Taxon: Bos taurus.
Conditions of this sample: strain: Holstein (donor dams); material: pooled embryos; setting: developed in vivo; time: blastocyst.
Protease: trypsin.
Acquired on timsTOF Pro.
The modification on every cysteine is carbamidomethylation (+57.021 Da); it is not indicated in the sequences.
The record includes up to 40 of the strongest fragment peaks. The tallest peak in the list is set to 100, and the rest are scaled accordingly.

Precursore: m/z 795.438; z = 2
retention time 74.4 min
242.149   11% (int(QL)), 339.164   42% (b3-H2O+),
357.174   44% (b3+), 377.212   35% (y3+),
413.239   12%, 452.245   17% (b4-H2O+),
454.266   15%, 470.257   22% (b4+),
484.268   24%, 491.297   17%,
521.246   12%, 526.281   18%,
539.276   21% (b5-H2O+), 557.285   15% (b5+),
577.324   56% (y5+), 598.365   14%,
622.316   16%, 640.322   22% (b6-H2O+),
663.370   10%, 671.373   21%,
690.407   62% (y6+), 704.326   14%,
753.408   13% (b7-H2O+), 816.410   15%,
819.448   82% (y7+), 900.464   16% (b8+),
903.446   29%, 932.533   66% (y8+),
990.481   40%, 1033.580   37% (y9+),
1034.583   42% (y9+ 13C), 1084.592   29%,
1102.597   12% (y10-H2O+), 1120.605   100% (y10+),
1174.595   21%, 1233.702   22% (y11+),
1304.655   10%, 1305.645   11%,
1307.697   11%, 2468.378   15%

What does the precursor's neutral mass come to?
Evaluating 2 × (m/z − 1.00728) gives 1588.861 Da.

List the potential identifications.
EVQLSTLELSITTR
Estimated probability: 99%
Likely also present: LAVEALSSLDGDLAGR, charge 2, m/z 793.91; its peaks: b4+ 413.239, y8+ 816.410, y9+ 903.446, y10+ 990.481, y12+ 1174.595